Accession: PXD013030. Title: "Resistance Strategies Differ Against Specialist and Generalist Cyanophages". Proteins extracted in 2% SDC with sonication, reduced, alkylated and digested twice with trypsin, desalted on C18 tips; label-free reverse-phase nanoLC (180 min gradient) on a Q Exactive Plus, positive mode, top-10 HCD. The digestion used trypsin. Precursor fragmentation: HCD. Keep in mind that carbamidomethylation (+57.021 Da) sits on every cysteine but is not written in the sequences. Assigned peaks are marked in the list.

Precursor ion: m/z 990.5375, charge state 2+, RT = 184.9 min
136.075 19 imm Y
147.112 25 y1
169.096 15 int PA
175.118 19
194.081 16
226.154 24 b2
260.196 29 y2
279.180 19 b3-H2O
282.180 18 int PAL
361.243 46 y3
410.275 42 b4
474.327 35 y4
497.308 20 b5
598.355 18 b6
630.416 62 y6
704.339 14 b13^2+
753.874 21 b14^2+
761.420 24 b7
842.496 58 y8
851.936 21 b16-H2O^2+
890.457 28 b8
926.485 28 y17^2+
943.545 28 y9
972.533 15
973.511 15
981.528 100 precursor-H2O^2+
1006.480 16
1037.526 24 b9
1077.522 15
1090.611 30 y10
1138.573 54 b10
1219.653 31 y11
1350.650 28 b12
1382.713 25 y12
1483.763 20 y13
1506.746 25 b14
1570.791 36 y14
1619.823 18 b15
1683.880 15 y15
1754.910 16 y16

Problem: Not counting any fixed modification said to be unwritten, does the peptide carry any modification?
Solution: No modifications to list.

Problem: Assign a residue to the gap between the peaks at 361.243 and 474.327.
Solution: A gap of 113.084 fits leucine or isoleucine (L/I), residue mass 113.084.

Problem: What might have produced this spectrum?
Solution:
- KPALSTYEFTPDGVLTIK 99%

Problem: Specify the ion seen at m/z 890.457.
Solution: The peak at m/z 890.457 comes from b8, that is, the first 8 residues (KPALSTYE), charge 1+.

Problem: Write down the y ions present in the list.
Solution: y1, y2, y3, y4, y6, y8, y9, y10, y11, y12, y13, y14, y15, y16 and y17.